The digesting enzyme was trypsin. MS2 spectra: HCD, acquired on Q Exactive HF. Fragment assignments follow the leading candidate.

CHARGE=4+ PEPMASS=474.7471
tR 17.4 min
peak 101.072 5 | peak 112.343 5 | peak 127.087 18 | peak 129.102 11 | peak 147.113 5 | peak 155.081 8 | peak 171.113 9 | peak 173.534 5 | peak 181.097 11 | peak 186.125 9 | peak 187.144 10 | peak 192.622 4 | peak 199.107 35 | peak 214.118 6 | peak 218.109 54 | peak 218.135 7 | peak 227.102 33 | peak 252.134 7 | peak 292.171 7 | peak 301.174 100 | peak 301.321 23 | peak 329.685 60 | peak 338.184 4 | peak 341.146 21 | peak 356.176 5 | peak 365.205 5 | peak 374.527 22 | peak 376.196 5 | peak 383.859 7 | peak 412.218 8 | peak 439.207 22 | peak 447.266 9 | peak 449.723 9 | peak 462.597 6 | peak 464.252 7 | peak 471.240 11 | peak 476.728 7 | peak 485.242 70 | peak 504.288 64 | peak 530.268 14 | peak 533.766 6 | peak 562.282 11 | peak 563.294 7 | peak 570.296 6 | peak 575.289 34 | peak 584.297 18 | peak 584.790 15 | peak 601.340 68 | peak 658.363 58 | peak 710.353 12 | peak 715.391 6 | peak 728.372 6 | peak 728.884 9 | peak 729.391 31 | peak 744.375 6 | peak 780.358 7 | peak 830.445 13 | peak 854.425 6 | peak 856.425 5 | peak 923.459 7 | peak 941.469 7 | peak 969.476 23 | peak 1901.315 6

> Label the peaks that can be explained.
147.113 y1, 447.266 y4, 504.288 y5, 601.340 y6, 301.174 y6^2, 658.363 y7, 329.685 y7^2, 729.391 y8, 365.205 y8^2, 830.445 y9, 464.252 y10^2, 728.884 y16^2, 227.102 b2, 341.146 b3, 449.723 b9^2, 969.476 b10, 485.242 b10^2, 533.766 b11^2, 584.297 b12^2, 129.102 y1-18, 186.125 y2-18, 292.171 y6-18^2, 476.728 b10-17^2, 575.289 b12-18^2, 199.107 a2, 127.087 int. GP-28, 155.081 int. GP, 171.113 int. VA, 214.118 int. NV

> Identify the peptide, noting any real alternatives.
PENVASRSGAPTAGPGSRGK (prob. 99%)

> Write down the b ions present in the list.
b2, b3, b9, b10, b11 and b12.

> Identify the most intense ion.
The annotation at m/z 301.174 is y6^2, which stands for the last 6 residues (PGSRGK), charge 2+.

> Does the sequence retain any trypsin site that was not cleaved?
It contains 2, located after R7 and R18.

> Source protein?
T-complex protein 1 subunit delta (Cct4, P80315), residues 2 to 21.